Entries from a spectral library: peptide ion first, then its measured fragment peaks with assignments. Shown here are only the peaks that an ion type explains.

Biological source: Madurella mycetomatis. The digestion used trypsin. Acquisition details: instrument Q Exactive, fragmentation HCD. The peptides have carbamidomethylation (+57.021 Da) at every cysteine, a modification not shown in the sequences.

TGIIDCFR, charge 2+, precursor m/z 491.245
143.1181 10 int GI-CO
158.0924 11 y1-NH3
159.0766 23 b2
171.1125 3 int GI
175.1191 23 y1
199.1806 8 int II-CO
201.1240 3 int ID-CO
227.1748 2 int II
229.1181 3 int ID
244.1658 2 a3
248.0705 2 int DC-CO
254.1493 3 b3-H2O
272.1604 9 b3
276.0648 10 int DC
280.1109 11 int CF-CO
305.1611 16 y2-NH3
308.1064 4 int CF
322.1878 8 y2
355.6647 1 y5++
389.1491 9 int IDC
464.2040 1 y3-H2O
465.1905 11 y3-NH3
482.2183 79 y3
536.2214 2 int IDCF
580.2220 7 y4-NH3
597.2449 72 y4
693.3042 5 y5-NH3
710.3289 100 y5
823.4104 15 y6
880.4343 15 y7
Est. probability: 0.99

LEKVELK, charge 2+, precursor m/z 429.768
147.1129 65 y1
201.1241 12 int VE-CO
215.1392 100 a2
229.1182 33 int VE
240.1341 45 int EK-H2O
242.1861 14 y2-H2O
243.1342 25 b2
258.1450 16 int EK
260.1968 68 y2
300.1917 9 y5-NH3++
339.2028 34 int EKV-H2O
342.2015 14 int VEL
353.2178 6 b3-H2O
357.2134 39 int EKV
364.2205 11 y6-H2O++
371.2289 73 b3
389.2396 38 y3
442.3028 16 a4
452.2885 20 b4-H2O
470.2983 37 b4
486.2552 18 int EKVE
488.3087 61 y4
581.3284 11 b5-H2O
616.4029 65 y5
727.4349 16 y6-H2O
745.4456 47 y6
Est. probability: 0.99

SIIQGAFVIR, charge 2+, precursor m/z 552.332
158.0926 5 y1-NH3
173.1285 100 a2
175.1189 45 y1
186.0872 5 int QG
199.1811 8 int II-CO
201.1233 39 b2
219.1491 22 int FV-CO
227.1753 5 int II
242.1499 9 int IQ
247.1437 21 int FV
271.1764 11 y2-NH3
276.1335 11 int GAF
288.2028 11 y2
370.2463 5 y3-NH3
375.2019 10 int GAFV
387.2724 10 y3
404.1911 6 int QGAF
534.3400 11 y4
605.3745 7 y5
662.3995 87 y6
773.4343 26 y7-NH3
790.4566 65 y7
903.5411 49 y8
Est. probability: 0.99

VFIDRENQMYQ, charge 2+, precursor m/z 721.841
147.0760 100 y1
219.1497 46 a2
247.1447 46 b2
293.1122 38 y2-NH3
310.1403 59 y2
874.4277 60 b7
974.5027 90 a8
1002.4908 97 b8
Est. probability: 0.99

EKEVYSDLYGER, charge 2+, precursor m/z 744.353
158.0919 8 y1-NH3
175.1187 35 y1
201.1229 10 int EV-CO
221.0909 4 int YG
229.1190 7 int EV
240.1337 60 b2-H2O
258.1448 14 b2
339.2026 7 int KEV-H2O
357.2129 7 int KEV
361.1844 14 y3
366.1278 7 int YSD
369.1758 28 b3-H2O
387.1868 37 b3
507.2197 11 y4-NH3
524.2479 10 y4
637.3326 57 y5
752.3516 12 y6
839.3881 56 y7
1002.4498 100 y8
1101.5232 52 y9
1212.5442 11 y10-H2O
1230.5616 65 y10
Est. probability: 0.99